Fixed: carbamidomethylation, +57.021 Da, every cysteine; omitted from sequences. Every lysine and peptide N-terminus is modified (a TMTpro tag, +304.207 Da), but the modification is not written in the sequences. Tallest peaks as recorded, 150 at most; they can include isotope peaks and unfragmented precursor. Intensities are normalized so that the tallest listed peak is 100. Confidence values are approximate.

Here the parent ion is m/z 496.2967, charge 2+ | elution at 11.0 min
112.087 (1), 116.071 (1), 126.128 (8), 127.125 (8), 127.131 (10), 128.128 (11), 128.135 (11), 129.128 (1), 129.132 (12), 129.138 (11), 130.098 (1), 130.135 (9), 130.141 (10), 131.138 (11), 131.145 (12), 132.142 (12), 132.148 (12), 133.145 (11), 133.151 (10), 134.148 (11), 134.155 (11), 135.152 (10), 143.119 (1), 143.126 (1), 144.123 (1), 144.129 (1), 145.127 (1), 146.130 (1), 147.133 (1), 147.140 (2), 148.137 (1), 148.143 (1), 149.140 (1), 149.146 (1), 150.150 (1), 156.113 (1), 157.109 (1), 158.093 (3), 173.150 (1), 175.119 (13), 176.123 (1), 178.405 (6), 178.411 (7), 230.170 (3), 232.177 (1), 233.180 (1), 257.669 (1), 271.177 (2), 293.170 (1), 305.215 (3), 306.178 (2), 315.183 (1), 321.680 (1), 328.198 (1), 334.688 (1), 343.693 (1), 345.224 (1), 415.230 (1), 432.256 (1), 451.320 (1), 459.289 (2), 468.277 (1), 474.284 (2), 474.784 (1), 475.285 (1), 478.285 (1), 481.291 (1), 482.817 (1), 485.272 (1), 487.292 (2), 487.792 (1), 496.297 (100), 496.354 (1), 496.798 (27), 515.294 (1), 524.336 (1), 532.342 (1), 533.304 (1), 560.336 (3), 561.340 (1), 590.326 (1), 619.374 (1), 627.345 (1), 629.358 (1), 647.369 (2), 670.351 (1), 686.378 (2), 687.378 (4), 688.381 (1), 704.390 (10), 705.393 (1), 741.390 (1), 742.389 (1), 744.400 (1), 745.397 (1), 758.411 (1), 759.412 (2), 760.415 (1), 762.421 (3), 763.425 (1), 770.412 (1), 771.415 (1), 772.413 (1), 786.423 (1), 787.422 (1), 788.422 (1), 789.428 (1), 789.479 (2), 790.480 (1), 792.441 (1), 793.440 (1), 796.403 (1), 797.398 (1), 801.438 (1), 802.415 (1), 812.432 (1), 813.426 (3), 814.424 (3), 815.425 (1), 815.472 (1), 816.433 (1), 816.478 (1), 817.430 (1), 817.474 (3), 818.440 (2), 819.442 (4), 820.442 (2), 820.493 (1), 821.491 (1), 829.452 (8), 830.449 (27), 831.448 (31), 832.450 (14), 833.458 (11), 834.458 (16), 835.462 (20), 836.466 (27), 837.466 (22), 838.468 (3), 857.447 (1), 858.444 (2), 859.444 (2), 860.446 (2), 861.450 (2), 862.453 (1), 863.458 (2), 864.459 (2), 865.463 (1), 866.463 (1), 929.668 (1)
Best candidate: PGTSGLR, probability 99%
Mods: only the fixed ones
Elemental formula: C36[13C]7H75N11[15N]2O13
Precursor mass error: +0.6 ppm
Matched intensity: 58%
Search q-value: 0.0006
Protein: Phosphoglucomutase-1 (PGM1, P36871)
Organism: Homo sapiens
What each peak is: 496.297 (prec++), 496.798 (prec++ 13C), 175.119 (y1), 131.145 (tag reporter), 132.148 (tag reporter), 132.142 (tag reporter), 129.132 (tag reporter), 131.138 (tag reporter), 134.148 (tag reporter), 128.135 (tag reporter), 133.145 (tag reporter), 128.128 (tag reporter), 134.155 (tag reporter), 129.138 (tag reporter), 133.151 (tag reporter), 704.390 (b5), 127.131 (tag reporter), 130.141 (tag reporter), 135.152 (tag reporter), 130.135 (tag reporter), 126.128 (tag reporter), 127.125 (tag reporter), 158.093 (y1-NH3), 817.474 (b6), 560.336 (b3), 305.215 (whole tag), 487.292 (prec-H2O++), 789.479 (a6), 647.369 (b4), 271.177 (y2-NH3), 686.378 (b5-H2O), 459.289 (b2), 705.393 (b5 13C), 432.256 (y4), 590.326 (y6), 328.198 (y3-NH3), 415.230 (y4-NH3), 487.792 (prec-H2O++ 13C), 345.224 (y3), 532.342 (a3), 629.358 (b4-H2O), 533.304 (y5), 619.374 (a4), 129.128 (tag reporter), 157.109 (y1-H2O), 112.087 (R-NH3 immonium), 515.294 (y5-H2O), 561.340 (b3 13C), 176.123 (y1 13C), 790.480 (a6 13C)

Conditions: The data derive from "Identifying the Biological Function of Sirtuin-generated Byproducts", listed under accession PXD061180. Source organism: Homo sapiens. Sample details: strain: HCT116; material: cell lysate; extract: soluble fraction after 48-58 °C heat gradient; multiplexed treatments: water control, O-acetyl-ADP-ribose, ADP-ribose, nicotinamide, NAD, AMP (1 mM each). Peptides were generated by digestion with trypsin. Instrument = Orbitrap Fusion Lumos; fragmentation = HCD.